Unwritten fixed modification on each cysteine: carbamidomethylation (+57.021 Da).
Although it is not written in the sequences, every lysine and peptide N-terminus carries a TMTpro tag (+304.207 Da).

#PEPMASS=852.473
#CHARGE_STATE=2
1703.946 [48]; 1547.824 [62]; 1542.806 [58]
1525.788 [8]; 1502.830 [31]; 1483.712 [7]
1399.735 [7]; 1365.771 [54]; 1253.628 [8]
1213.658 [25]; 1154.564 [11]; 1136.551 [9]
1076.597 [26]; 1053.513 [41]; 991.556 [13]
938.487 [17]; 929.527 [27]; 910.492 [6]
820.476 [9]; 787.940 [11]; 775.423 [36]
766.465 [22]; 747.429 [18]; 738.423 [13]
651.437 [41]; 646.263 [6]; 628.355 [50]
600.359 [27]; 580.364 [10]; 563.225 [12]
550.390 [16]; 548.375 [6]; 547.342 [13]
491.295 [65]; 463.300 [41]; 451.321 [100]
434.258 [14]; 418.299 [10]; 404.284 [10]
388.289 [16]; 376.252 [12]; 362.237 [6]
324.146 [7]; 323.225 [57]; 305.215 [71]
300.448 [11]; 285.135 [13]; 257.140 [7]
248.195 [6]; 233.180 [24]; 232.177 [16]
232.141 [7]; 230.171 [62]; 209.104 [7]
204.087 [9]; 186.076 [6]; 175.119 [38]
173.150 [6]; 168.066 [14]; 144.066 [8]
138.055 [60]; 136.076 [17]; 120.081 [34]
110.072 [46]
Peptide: WHFYDTVK
Probability: 99%
Next best: nothing close
Molecular formula: C70[13C]14H120N14[15N]4O19; Monoisotopic mass: 1702.9328 Da; Bonds covered: 7 of 7; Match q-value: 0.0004; From protein: Succinate dehydrogenase [ubiquinone] flavoprotein subunit, mitochondrial (SDHA, P31040); Location: 121-128; Protein's organism: Homo sapiens
Peak assignments: 451.321 y1, 550.390 y2, 651.437 y3, 766.465 y4, 929.527 y5, 1076.597 y6, 1213.658 y7, 491.295 b1, 628.355 b2, 775.423 b3, 938.487 b4, 1053.513 b5, 1154.564 b6, 1253.628 b7, 1136.551 b6-H2O, 463.300 a1, 600.359 a2, 747.429 a3, 910.492 a4, 1703.946 parent, 257.140 int(HF-CO), 285.135 int(HF), 563.225 int(HFYD), 110.072 imm(H), 120.081 imm(F), 136.076 imm(Y), 305.215 whole tag

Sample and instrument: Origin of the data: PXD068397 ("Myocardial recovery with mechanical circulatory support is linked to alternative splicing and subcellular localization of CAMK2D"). Derived from Homo sapiens. Heart tissue reduced/alkylated (TCEP, chloroacetamide), SP3 Lys-C/trypsin digestion, TiO2 then Fe-NTA phosphopeptide enrichment, TMTpro labelling, high-pH reversed-phase fractionation into 12 fractions, nanoLC C18 on Q Exactive HF-X, DDA top15 HCD. Digestion: trypsin. The spectra were recorded on Q Exactive HF-X. Fragments with a clear isotope pattern were recalculated as singly charged ions.